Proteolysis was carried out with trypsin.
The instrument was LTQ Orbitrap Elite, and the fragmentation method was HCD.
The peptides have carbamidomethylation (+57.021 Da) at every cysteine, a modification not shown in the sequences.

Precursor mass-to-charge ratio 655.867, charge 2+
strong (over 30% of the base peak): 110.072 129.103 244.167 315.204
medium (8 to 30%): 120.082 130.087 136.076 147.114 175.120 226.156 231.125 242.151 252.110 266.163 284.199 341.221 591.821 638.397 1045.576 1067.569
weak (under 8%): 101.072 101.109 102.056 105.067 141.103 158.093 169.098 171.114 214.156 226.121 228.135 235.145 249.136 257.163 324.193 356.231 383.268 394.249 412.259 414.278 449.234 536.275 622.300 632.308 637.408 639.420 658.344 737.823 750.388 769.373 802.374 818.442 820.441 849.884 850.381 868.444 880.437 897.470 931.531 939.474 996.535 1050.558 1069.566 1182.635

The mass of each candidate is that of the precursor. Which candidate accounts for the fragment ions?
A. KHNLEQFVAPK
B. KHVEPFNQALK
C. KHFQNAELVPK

It's A: KHNLEQFVAPK. Ion types: b and y; matched: 15 for A, 5 for B and 7 for C.

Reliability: 99%
Ion assignments: y1 (147.114), y2 (244.167), y3 (315.204), y4 (414.278), y7 (818.442), y8 (931.531), y9 (1045.576), y10 (1182.635), y10(2+) (591.821), b2 (266.163), b6 (750.388), b7 (897.470), b7(2+) (449.234), b8 (996.535), b9 (1067.569), y1-18 (129.103), y1-17 (130.087), y2-18 (226.156), b2-17 (249.136), b7-17 (880.437), a1 (101.109), int(AP-28) (141.103), int(AP) (169.098), int(VA) (171.114), int(NL) (228.135), int(HN) (252.110), Imm-Q (101.072), Imm-E (102.056), Imm-H (110.072), Imm-F (120.082)